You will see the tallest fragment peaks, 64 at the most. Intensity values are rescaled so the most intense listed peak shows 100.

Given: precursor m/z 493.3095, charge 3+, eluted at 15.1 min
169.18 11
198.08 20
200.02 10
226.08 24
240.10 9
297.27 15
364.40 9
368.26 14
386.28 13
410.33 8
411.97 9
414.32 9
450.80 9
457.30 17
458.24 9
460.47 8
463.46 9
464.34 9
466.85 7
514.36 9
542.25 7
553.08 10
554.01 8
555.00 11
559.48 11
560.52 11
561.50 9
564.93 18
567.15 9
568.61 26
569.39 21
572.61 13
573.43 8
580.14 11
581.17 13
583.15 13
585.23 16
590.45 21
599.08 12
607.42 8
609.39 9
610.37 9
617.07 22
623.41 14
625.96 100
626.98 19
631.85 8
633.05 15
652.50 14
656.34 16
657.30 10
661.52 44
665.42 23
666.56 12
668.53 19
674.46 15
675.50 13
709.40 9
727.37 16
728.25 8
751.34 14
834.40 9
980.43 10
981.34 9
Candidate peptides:
1. AAAKPLAKAAAKPAAK, 99%
Molecular formula: C67H120N20O17
Mass error: -5.0 ppm
Cleavages seen: 8 of 15
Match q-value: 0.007
From protein: Polyhydroxyalkanoate granule-associated protein GA2 (PP_5007, Q88D21)
Location: 153-168
Taxon: Pseudomonas putida
Peak identities:
386.28 → y4
514.36 → y5 +K
585.23 → y6 +A
656.34 → y7 +A
727.37 → y8 +A
364.40 → y8++
633.05 → y13++
668.53 → y14++ +A
623.41 → b7
751.34 → b8 +K
411.97 → b9++ +A
728.25 → y8 13C

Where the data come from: Sample source (organism): Pseudomonas putida KT2440. The sample: strain: KT2440; material: soluble cell lysate, Ni-Sepharose eluate; treatment: His6-PhaF bait pull-down; medium: M63 nitrogen-limited minimal medium with 15 mM sodium octanoate; time: 24 hours; extract: Ni-Sepharose affinity elution. Cleavage enzyme: trypsin. Instrument = LTQ Orbitrap Velos; fragmentation = CID. MS2 resolution: low (0.5 m/z tolerance).